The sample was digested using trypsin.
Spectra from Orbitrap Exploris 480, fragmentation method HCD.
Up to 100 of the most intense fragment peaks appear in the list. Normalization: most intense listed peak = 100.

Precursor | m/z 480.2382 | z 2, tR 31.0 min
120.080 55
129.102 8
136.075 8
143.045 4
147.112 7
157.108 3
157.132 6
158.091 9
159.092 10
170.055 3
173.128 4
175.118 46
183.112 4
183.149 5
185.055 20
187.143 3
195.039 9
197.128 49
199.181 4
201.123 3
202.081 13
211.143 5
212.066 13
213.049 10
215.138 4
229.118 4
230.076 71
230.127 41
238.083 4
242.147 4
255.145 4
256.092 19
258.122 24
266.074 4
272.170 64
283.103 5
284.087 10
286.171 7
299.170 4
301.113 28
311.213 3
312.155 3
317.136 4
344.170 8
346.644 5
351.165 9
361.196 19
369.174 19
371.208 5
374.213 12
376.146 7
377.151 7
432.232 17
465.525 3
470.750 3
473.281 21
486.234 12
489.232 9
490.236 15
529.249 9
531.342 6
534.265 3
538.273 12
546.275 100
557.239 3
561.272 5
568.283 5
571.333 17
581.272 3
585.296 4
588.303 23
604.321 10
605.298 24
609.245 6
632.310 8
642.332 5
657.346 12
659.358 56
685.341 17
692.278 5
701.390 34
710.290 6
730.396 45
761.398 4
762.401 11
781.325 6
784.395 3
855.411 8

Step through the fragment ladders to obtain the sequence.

Precursor (2+) at m/z 480.2382: neutral mass 958.462 Da.

y series from the C-terminal end, starting value H2O + H+ (19.018):
y1 175.118: +156.100 = R
y2 361.196: +186.078 = W
y3 432.232: +71.036 = A
y4 546.275: +114.043 = N
y5 659.358: +113.083 = L/I
y6 730.396: +71.038 = A
Between the last y ion and the whole peptide (MH+): 229.07 = a gap that may be D + N (this step gives no order)

Starting from a proton (1.007), the b series reads from the N-terminus:
b2 230.076: +229.069 = a gap that may be D + N (this step gives no order)
b3 301.113: +71.037 = A

Sequence with mass gaps: [gap 229.069]ALNAWR. L = Leu or Ile.

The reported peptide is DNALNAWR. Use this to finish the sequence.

229.069: DN, 229.070 by calculation
Peptide mass: 958.462 Da (calculated).

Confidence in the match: almost certain
Fragment matches: 546.275: y4 | 230.076: b2 | 659.358: y5 | 175.118: y1 | 730.396: y6 | 301.113: b3 | 361.196: y2 | 432.232: y3 | 202.081: a2 | 212.066: b2-H2O | 284.087: b3-NH3 | 213.049: b2-NH3 | 159.092: W immonium | 529.249: y4-NH3 | 158.091: y1-NH3 | 344.170: y2-NH3 | 283.103: b3-H2O | 642.332: y5-NH3 | 299.170: internal NAL | 157.108: y1-H2O